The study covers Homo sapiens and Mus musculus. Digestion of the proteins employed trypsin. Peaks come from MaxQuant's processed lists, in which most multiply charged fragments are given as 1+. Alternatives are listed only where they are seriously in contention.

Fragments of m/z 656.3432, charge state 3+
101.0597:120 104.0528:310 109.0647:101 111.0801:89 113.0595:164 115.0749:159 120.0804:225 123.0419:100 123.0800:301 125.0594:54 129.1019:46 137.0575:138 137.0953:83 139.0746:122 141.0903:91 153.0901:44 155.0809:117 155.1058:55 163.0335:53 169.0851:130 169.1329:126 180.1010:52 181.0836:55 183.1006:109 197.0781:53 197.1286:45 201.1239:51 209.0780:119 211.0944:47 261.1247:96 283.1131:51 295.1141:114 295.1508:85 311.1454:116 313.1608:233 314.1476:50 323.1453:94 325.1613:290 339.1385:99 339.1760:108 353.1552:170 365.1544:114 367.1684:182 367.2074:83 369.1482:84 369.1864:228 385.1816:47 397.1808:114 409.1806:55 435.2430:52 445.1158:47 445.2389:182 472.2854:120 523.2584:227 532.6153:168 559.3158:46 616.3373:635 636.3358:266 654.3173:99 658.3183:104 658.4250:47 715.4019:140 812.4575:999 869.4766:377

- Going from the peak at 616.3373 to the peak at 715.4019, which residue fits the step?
  A gap of 99.0646 fits valine (V), residue mass 99.0684.

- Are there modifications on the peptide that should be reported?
  Modified: yes (oxidation on M2).

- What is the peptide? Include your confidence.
  1) IM(ox)YVLPFSMGPVGSPLSR, 0.99

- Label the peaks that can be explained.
    472.29 y4
  559.32 y5
  616.34 y6
  715.40 y7
  812.46 y8
  869.48 y9
  435.24 y9²⁺
  261.12 b2
  523.26 b4
  636.34 b5
  197.13 b2-CH4SO
  445.24 int(LPFS)
  104.05 immonium M
  120.08 immonium F